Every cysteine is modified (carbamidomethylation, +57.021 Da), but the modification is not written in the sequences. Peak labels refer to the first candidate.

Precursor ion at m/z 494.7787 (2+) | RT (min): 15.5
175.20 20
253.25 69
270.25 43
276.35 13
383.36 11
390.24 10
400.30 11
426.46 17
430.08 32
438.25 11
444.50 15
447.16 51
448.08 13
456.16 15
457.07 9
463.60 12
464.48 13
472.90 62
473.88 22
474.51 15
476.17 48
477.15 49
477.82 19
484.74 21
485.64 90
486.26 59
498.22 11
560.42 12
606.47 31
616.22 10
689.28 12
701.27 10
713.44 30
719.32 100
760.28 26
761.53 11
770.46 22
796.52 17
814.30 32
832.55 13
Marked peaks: 175.20: y1, 276.35: y2, 390.24: y3, 606.47: y5, 719.32: y6, 438.25: y7^2+, 270.25: b2, 383.36: b3, 498.22: b4, 713.44: b6, 814.30: b7, 253.25: b2-17, 796.52: b7-18, 485.64: prec-18^2+
Assignment: LRLDTNTR
How sure: 0.99
Close rivals: -
Mods: none
Formula: C40H73N15O14
Theoretical neutral mass: 987.5461 Da
Precursor error: -3.3 ppm
Share of listed intensity explained: 45%
Backbone bonds with an ion: 7 of 7
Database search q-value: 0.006
From protein: Metabotropic glutamate receptor 1 (Grm1, P97772)
Location: 357-364
Organism: Mus musculus
Neutral mass: 987.543 Da

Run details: organism=Mus musculus. Sample details: material: cerebellum; treatment: immunoprecipitation with anti-mGlu1α antibody. The digesting enzyme was trypsin. These are CID spectra acquired on LTQ Orbitrap. MS2 resolution: low (0.5 m/z tolerance).